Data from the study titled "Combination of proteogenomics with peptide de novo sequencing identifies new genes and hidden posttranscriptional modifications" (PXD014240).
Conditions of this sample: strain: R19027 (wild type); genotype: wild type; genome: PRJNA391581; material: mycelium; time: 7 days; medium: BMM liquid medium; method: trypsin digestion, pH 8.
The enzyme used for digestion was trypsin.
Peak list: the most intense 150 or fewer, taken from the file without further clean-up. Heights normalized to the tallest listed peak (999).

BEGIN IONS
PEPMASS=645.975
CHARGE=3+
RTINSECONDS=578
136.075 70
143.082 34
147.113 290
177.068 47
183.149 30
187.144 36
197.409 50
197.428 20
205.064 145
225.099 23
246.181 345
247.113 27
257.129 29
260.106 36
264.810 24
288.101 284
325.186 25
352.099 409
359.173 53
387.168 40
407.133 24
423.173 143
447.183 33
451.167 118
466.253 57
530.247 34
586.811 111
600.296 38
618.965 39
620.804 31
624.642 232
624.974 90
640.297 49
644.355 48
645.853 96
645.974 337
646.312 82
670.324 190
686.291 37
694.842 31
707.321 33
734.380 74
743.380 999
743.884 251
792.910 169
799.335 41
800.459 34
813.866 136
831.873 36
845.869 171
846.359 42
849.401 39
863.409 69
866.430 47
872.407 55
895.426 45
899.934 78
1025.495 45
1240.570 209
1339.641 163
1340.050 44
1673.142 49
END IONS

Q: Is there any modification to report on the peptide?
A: Yes. Modification list: oxidation on M1 and oxidation on M3.

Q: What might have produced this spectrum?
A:
1. M(+15.99)GM(+15.99)VPTDKEDRPATEVK: very high

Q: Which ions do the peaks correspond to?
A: y1 147.113 | a2 177.068 | b2 205.064 | y2 246.181 | b3-CH4SO 288.101 | b3 352.099 | b4-CH4SO 387.168 | a4 423.173 | b4 451.167 | y10++ 586.811 | p-CH4SO+++ 624.642 | p-CH4SO+++ M+1 624.974 | p-NH3+++ 640.297 | y6 644.355 | p+++ 645.974 | p+++ M+1 646.312 | y12++ 694.842 | y13-H2O++ 734.380 | y13++ 743.380 | y13++ M+1 743.884 | y14++ 792.910 | y7 800.459 | b15++ 845.869 | y15++ 866.430

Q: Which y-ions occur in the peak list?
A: y1, y2, y6, y7, y10, y12, y13, y14 and y15.